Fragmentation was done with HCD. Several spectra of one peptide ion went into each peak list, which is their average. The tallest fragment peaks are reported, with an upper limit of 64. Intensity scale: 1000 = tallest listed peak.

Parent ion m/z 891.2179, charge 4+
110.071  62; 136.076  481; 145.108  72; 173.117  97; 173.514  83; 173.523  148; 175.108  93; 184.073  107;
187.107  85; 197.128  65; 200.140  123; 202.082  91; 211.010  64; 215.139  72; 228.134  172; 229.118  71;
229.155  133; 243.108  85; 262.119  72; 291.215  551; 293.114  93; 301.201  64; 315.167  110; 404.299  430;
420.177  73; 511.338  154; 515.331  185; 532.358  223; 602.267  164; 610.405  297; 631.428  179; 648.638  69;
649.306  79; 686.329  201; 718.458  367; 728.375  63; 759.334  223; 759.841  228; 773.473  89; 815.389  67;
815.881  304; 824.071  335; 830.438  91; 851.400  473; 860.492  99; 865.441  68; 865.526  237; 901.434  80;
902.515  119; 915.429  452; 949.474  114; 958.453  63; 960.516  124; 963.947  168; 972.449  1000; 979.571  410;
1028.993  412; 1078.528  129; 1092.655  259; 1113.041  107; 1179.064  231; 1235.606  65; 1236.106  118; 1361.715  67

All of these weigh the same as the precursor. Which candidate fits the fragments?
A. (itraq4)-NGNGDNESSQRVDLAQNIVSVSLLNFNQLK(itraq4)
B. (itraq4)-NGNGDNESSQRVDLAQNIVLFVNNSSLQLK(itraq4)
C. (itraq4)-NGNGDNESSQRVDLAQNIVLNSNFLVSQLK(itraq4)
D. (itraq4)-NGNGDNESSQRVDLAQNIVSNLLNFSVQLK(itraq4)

D, which is (itraq4)-NGNGDNESSQRVDLAQNIVSNLLNFSVQLK(itraq4). Compare the matched b and y ions: 11 for A, 11 for B, 14 for C and 18 for D.

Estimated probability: 0.99
Ions assigned:
- 972.449: b17²⁺
- 291.215: y1
- 851.400: b15²⁺
- 915.429: b16²⁺
- 404.299: y2
- 1028.993: b18²⁺
- 979.571: y7
- 718.458: y5
- 815.881: b14²⁺
- 1092.655: y8
- 865.526: y6
- 1179.064: b21²⁺
- 759.841: b13²⁺ 13C
- 532.358: y3
- 759.334: b13²⁺
- 515.331: y3-NH3
- 631.428: y4
- 228.134: NI internal
- 602.267: b5
- 1078.528: b19²⁺
- 200.140: NI-CO internal
- 1236.106: b22²⁺ 13C
- 315.167: SNL internal
- 1113.041: b20-H2O²⁺
- 184.073: SN-H2O internal
- 202.082: SN internal
- 243.108: QN internal
- 187.107: VS internal
- 145.108: cleaved tag
- 262.119: NF internal
- 229.118: DL internal
- 1235.606: b22²⁺